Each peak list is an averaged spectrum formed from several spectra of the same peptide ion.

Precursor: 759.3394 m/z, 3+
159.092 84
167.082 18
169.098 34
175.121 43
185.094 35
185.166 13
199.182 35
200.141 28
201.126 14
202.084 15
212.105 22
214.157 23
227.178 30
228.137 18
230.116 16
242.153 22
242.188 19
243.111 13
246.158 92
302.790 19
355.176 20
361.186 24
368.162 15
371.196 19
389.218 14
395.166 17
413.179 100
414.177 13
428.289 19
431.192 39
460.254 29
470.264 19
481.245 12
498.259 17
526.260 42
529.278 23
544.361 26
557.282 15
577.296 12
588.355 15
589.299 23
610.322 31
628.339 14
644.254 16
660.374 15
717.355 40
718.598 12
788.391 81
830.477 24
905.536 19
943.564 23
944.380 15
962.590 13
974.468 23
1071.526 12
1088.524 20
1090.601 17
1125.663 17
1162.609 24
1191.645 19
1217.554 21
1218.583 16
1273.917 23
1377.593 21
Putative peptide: DSQTLPAWC(+57.02)ENWAQEVDAR (99%)
Mods: carbamidomethylation on C9
Elemental formula: C97H142N28O34S
Calculated monoisotopic mass: 2274.9964 Da
Cleavages seen: 11 of 18
Annotated peaks: 175.121 -> y1 | 246.158 -> y2 | 361.186 -> y3 | 460.254 -> y4 | 589.299 -> y5 | 717.355 -> y6 | 788.391 -> y7 | 974.468 -> y8 | 1088.524 -> y9 | 1217.554 -> y10 | 1377.593 -> y11 | 355.176 -> int(PAW) | 644.254 -> int(PAWC(+57.02)E) | 159.092 -> Imm-W

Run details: The sample comes from Escherichia coli. Fragmented by HCD.